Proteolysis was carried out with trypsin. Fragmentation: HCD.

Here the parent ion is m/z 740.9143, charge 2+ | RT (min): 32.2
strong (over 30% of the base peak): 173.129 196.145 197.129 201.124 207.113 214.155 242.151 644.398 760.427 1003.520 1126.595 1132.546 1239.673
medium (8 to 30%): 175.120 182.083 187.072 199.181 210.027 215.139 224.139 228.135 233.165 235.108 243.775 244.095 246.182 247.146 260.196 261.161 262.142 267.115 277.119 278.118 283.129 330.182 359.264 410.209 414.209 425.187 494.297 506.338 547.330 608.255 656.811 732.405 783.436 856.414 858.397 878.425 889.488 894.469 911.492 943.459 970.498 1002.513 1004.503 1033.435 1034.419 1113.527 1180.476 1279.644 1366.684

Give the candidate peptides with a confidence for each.
1. QILSQQNYFLVK (prob. 99%)

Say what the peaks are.
214.16 is a2+, 224.14 is b2-H2O+, 242.15 is b2+, 246.18 is y2+, 359.26 is y3+, 506.34 is y4+, 732.41 is parent-NH3++, 783.44 is y6+, 894.47 is y7-NH3+, 911.49 is y7+, 1126.60 is y9+, 1239.67 is y10+